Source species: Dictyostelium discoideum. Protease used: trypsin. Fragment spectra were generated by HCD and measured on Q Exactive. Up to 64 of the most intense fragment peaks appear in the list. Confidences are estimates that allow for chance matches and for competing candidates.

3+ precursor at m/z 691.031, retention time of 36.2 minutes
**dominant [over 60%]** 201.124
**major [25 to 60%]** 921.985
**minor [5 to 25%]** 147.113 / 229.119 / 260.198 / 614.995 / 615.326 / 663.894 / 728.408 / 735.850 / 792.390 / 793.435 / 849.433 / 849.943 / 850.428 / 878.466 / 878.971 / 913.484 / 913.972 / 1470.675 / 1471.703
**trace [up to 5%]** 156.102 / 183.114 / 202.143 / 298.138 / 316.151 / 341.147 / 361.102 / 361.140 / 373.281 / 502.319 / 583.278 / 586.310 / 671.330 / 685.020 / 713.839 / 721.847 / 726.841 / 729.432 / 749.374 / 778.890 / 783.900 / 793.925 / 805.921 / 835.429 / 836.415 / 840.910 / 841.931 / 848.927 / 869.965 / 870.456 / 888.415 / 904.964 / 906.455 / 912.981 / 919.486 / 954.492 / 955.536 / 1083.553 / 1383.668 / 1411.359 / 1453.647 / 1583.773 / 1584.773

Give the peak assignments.
* 147.113 = y1 +K
* 260.198 = y2 +L
* 373.281 = y3 +I
* 502.319 = y4 +E
* 955.536 = y8
* 663.894 = y11^2 +SKR
* 728.408 = y12^2 +E
* 849.943 = y14^2 +NE
* 878.466 = y15^2 +G
* 921.985 = y16^2 +S
* 614.995 = y16^3
* 229.119 = b2 +DL
* 316.151 = b3 +S
* 906.455 = b16^2
* 869.965 = y15-NH3^2
* 912.981 = y16-H2O^2
* 913.484 = y16-NH3^2
* 298.138 = b3-H2O
* 840.910 = b15-H2O^2
* 201.124 = a2
* 685.020 = p-H2O^3
* 341.147 = int PEN
* 615.326 = y16^3 13C
* 878.971 = y15^2 13C

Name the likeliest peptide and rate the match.
DLSGNEESKRPENLEILK, confident